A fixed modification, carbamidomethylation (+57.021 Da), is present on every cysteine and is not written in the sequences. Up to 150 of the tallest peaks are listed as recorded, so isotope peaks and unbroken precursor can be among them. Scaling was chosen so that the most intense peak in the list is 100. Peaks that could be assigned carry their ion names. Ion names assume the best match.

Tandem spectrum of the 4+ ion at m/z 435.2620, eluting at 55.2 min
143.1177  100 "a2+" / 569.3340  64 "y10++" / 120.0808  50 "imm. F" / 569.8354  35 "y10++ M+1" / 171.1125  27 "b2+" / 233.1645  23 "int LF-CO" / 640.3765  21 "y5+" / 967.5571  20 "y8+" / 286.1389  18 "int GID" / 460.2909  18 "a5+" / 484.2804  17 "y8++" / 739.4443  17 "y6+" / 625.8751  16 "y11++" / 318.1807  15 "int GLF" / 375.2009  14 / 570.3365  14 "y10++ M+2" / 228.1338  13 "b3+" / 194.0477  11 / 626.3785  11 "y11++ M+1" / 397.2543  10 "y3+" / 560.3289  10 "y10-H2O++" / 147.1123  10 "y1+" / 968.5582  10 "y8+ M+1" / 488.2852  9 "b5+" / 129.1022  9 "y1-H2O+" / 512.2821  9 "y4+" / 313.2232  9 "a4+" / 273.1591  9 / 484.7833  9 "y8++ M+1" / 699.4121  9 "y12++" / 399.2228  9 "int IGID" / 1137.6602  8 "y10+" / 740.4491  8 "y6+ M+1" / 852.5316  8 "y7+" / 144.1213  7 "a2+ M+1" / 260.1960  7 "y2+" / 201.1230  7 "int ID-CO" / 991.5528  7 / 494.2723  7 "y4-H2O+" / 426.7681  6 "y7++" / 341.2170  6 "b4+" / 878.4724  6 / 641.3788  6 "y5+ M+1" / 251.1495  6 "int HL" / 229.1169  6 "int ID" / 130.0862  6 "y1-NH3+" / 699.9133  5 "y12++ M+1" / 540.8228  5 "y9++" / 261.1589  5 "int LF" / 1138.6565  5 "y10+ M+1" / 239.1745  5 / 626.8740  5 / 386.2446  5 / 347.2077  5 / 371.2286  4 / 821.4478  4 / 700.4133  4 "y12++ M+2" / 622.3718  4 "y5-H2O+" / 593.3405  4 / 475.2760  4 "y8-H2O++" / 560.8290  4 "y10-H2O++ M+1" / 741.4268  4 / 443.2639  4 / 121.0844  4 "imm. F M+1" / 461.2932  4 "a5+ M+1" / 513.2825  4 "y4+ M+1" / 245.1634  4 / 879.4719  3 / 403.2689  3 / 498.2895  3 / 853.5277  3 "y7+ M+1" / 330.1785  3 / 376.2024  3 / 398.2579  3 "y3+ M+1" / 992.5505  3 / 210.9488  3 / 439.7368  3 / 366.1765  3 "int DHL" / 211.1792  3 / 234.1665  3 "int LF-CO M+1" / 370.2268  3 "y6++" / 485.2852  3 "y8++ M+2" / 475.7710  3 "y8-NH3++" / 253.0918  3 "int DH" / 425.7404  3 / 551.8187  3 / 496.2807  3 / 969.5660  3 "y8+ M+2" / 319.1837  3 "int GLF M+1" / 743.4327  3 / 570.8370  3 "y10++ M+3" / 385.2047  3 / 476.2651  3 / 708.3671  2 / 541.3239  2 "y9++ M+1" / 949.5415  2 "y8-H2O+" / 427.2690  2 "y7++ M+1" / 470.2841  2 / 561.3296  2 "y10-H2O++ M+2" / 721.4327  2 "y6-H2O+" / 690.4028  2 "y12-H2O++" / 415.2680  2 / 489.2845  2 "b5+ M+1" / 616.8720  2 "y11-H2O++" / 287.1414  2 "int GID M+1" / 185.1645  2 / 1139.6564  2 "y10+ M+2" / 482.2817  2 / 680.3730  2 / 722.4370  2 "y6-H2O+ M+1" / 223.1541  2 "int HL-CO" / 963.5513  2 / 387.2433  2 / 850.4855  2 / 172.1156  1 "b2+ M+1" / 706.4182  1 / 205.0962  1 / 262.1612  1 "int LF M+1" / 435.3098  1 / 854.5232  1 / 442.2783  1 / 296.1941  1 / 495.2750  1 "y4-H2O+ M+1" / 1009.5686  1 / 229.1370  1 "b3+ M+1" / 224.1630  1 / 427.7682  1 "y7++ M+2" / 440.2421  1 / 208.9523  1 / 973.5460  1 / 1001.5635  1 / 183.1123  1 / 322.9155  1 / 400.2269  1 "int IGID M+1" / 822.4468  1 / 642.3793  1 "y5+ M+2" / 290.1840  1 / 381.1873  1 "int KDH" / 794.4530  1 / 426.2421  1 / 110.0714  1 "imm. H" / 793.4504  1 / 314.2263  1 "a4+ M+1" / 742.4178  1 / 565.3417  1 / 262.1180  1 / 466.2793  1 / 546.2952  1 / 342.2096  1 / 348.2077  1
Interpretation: GIGLFIGIDLVKDHLK - 99%
Explained intensity: 81%; Cleavages seen: 14 of 15; Protein: Ethanolamine-phosphate phospho-lyase (ETNPPL, Q8TBG4); Residues: 362-377; Residues whose order the peaks leave open: G1-I2

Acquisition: The sample material stems from Homo sapiens. Protease used: trypsin. MS/MS fragmentation: HCD.